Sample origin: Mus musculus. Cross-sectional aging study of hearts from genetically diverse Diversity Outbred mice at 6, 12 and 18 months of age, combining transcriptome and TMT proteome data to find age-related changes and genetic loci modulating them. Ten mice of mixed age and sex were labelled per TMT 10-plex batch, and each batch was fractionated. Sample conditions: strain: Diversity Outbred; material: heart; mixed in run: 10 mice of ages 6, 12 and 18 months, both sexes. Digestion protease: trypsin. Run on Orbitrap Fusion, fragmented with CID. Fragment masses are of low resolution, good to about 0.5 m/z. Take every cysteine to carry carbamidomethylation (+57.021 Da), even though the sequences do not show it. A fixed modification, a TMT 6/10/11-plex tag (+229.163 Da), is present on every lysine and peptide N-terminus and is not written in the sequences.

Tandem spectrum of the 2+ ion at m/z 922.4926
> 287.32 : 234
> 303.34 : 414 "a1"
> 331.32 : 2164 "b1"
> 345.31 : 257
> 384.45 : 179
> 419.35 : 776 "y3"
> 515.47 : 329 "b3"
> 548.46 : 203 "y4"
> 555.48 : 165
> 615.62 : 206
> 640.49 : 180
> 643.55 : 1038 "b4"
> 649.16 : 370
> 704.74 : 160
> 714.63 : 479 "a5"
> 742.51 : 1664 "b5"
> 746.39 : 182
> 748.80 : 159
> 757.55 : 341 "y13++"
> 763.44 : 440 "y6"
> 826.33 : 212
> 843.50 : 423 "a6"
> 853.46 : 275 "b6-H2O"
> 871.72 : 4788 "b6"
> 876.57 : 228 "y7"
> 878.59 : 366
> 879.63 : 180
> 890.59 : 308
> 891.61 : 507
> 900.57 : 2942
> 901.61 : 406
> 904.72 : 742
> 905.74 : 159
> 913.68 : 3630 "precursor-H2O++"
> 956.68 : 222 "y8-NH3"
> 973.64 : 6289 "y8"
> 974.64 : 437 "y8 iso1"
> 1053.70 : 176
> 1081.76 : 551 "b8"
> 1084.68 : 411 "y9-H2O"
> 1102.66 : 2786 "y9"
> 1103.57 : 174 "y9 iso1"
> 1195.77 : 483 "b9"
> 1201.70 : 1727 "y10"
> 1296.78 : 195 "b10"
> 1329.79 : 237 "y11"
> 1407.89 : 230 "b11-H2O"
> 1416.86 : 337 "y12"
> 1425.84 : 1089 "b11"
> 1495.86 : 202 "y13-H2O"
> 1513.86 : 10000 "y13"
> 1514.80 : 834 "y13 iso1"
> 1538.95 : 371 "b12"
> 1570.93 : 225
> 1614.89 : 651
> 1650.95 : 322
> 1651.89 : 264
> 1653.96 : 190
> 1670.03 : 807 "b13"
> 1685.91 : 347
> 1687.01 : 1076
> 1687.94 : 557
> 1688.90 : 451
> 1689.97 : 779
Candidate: TPSQVEPLNTEIMR (0.99)
Modifications: only the fixed ones | Molecular formula: C76[13C]4H135N20[15N]O26S | Theoretical neutral mass: 1842.9712 Da | Explained intensity: 77% | Backbone bonds with an ion: 13 of 13 | Measured neutral mass: 1842.971 Da | Stretches of unproven order: none